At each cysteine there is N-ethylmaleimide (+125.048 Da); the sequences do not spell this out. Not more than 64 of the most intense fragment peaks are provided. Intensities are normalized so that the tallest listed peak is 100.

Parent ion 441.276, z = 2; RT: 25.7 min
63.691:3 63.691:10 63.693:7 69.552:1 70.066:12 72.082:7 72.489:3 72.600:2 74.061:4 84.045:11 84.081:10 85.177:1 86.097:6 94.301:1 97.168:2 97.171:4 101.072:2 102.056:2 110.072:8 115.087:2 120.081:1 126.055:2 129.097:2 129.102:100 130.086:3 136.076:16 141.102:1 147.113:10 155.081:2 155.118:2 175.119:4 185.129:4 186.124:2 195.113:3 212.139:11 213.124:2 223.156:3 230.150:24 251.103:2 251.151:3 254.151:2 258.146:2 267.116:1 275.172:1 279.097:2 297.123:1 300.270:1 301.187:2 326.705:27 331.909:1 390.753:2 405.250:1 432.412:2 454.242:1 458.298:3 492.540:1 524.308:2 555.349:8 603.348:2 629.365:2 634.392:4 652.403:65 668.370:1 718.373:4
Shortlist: {"TKPPPLTK": 0.99}
Modified residues: none
Molecular formula: C41H72N10O11
Source protein: Gem-associated protein 5 (rig, Q86BY9)
Taxon: Drosophila melanogaster
Precursor neutral mass: 880.537 Da
Order not shown by the fragments: P5-L6
Peak annotations:
Imm-P 70.07
a1 74.06
Imm-K-NH3 84.08
Imm-L/I 86.10
y1-H2O 129.10
y1-NH3 130.09
y1 147.11
int. PP 195.11
b2-H2O 212.14
b2-NH3 213.12
b2 230.15
y6^2 326.71
y7^2 390.75
int. PPPL 405.25
y4 458.30
y5 555.35
b6 634.39
y6 652.40

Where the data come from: This one is from Drosophila melanogaster. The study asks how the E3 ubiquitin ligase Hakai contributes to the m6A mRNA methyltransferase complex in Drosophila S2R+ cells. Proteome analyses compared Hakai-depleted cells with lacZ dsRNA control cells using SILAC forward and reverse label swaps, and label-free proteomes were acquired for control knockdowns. Sample details: strain: S2R+; material: cells; genotype: control knockdown (lacZ dsRNA). Protein digestion was performed with trypsin. Instrument and fragmentation method: Q Exactive Plus, HCD.